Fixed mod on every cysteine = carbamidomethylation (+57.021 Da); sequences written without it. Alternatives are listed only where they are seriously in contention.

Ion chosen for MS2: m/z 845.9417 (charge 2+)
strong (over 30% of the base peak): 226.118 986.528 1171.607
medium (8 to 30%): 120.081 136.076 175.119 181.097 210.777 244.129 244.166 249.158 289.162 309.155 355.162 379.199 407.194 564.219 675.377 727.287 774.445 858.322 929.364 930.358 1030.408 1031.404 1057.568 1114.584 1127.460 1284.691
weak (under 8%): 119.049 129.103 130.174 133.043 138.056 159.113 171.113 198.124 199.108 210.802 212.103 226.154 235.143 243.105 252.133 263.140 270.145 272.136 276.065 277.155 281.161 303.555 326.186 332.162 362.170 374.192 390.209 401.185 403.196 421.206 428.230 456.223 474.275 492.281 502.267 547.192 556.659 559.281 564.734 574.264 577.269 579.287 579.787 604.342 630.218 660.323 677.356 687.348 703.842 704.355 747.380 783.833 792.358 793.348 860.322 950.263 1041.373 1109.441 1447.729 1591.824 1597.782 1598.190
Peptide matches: {"GSVYIGGAPDVATLTGGR": "99%"}
PTMs: none | Molecular formula: C73H119N21O25 | Calculated mass: 1689.8686 Da | Mass error: +0.1 ppm | Share of listed intensity explained: 58% | Backbone bonds with an ion: 12 of 17 | Taxon: Homo sapiens | Observed mass: 1689.869 Da
Annotation: 136.076 = imm(Y) | 171.113 = internal IG | 175.119 = y1 | 226.118 = b3-H2O | 235.143 = internal VY-CO | 244.129 = b3 | 249.158 = internal YI-CO | 263.140 = internal VY | 272.136 = y3-NH3 | 277.155 = internal YI | 289.162 = y3 | 379.199 = a4 | 390.209 = y4 | 407.194 = b4 | 502.267 = b5-H2O | 604.342 = y6 | 675.377 = y7 | 687.348 = b8-H2O | 774.445 = y8 | 986.528 = y10 | 1057.568 = y11 | 1114.584 = y12 | 1171.607 = y13 | 1284.691 = y14

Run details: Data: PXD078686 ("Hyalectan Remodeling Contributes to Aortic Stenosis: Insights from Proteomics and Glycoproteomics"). organism=Homo sapiens. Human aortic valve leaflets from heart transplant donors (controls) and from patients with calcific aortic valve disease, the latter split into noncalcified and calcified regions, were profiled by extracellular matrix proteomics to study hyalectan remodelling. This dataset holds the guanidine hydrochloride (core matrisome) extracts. Sample details: material: aortic valve leaflet; extract: 4 M guanidine hydrochloride extract (core matrisome), deglycosylated. Protein cleavage by trypsin. The mass spectrometer used was Q Exactive HF, with HCD as the fragmentation method.